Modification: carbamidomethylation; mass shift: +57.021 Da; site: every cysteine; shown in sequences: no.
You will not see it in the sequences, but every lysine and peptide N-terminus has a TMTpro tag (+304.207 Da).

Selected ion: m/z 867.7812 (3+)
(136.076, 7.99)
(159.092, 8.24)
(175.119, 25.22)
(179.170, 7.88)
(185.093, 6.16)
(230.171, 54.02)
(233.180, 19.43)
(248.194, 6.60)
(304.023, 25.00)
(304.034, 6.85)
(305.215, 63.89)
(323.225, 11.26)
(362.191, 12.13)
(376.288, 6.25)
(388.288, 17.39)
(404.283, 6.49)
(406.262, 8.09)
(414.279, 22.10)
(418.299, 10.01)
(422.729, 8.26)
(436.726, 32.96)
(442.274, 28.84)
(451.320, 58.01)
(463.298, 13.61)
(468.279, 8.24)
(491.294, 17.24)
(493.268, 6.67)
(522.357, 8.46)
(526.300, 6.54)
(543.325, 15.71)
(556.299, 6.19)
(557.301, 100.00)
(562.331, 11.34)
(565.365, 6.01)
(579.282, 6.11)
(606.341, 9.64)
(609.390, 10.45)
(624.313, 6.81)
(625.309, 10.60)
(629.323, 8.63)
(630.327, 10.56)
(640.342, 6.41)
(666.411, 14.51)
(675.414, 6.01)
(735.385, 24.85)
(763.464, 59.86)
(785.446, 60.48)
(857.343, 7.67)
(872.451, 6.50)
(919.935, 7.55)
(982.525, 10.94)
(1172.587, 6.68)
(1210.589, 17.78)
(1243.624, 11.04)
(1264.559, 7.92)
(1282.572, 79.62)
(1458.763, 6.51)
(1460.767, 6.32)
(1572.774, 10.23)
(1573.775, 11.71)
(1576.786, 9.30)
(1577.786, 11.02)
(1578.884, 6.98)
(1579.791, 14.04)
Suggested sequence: HDPSLQPWSVSYDPGSAK, carrying a sodium ion in place of a proton (+21.982 Da) at an undetermined site
ID confidence: 40%
Measured neutral mass: 2600.322 Da
Annotation: 136.076 (Y immonium), 159.092 (W immonium), 305.215 (tag ion), 362.191 (b4-H2O++), 414.279 (a1), 442.274 (b1), 451.320 (y1), 522.357 (y2), 557.301 (b2), 609.390 (y3), 666.411 (y4), 763.464 (y5), 919.935 (b13++), 982.525 (b6)

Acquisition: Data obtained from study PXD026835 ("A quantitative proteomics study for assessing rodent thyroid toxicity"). Sample from Rattus norvegicus. The proteins underwent trypsin digestion. The instrument in this experiment was Q Exactive HF; ions were fragmented by HCD.